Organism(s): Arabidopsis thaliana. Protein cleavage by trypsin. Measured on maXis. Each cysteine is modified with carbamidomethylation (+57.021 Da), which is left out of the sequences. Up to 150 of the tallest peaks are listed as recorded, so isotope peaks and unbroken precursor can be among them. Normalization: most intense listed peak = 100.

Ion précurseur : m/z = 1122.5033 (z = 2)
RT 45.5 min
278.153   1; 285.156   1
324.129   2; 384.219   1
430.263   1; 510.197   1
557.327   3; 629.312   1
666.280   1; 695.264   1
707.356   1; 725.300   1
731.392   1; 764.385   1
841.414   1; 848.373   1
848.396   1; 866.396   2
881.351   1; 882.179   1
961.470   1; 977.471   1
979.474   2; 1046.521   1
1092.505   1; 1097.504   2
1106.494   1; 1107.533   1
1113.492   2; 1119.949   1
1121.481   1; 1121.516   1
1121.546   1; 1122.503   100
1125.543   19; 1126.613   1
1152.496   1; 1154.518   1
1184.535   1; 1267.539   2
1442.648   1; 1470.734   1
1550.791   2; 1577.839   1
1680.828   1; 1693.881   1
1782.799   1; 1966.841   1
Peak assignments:
278.153	y2
324.129	b3
510.197	b5
695.264	b7
881.351	b8
977.471	y10
1092.505	y11
1113.492	parent-H2O 2+
1122.503	parent 2+
1152.496	b11
1267.539	b12
1966.841	b20
Call: HAN[Deamidated]GENAWTGIDGNTGAIADMK
Probability correct: 0.85
Lower-ranked matches: something else [0.15]
Modified residues: deamidation on N3 | Molecular formula: C93H142N28O35S | Calculated monoisotopic mass: 2242.9913 Da | Error: +0.3 ppm | Share of listed intensity explained: 73% | Bond coverage: 7 of 21 | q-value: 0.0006 | Measured neutral mass: 2242.992 Da